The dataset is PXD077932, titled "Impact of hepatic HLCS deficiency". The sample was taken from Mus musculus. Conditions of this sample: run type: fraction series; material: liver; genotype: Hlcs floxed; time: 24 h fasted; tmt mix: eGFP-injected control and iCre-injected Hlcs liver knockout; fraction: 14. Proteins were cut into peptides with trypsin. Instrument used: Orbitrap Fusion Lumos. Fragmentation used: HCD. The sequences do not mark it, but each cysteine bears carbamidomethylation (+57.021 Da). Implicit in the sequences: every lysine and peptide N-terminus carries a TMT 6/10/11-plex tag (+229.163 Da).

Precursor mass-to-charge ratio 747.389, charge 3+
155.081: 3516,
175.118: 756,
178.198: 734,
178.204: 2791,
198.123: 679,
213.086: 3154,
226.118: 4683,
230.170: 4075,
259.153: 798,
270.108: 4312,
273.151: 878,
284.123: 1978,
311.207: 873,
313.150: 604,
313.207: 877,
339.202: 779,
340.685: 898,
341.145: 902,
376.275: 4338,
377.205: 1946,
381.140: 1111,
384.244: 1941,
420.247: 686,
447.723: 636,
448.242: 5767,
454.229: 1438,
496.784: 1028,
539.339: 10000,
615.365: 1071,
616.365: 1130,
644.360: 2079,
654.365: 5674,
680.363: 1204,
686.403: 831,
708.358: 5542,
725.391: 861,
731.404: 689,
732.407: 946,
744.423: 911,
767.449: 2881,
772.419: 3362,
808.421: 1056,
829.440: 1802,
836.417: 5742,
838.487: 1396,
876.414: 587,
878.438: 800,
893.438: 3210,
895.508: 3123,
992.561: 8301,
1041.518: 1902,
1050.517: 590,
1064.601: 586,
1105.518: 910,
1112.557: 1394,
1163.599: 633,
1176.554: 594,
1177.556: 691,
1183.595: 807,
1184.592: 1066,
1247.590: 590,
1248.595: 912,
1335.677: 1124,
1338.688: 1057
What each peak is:
mz,ion
155.081,int GP
213.086,int PD
226.118,int APG
230.170,whole tag
270.108,int GPD
284.123,int PDA
339.202,int PGAL
341.145,int GPDA
376.275,y1
377.205,b1
384.244,b2-CH4SO
420.247,a2
448.242,b2
454.229,int PGALD
496.784,y7(2+)
539.339,y2
644.360,b4-CH4SO
654.365,y3
680.363,a4
708.358,b4
767.449,y4
772.419,b5-CH4SO
808.421,a5
829.440,b6-CH4SO
836.417,b5
838.487,y5
876.414,b6-NH3
893.438,b6
895.508,y6
992.561,y7
1041.518,b8-CH4SO
1105.518,b8
1112.557,b9-CH4SO
1176.554,b9
1177.556,b9 13C
1183.595,b10-CH4SO
1184.592,b10-CH4SO 13C
1247.590,b10
1248.595,b10 13C
Possible identities: {"M(+15.99)APYQGPDAAPGALDYK picked at isotope +1": "probable, 90%"}
PTMs: oxidation on M1 | Theoretical neutral mass: 2238.1397 Da | Intensity explained: 82% | Bond coverage: 14 of 16 | Measured neutral mass: 2239.145 Da (M+1 peak)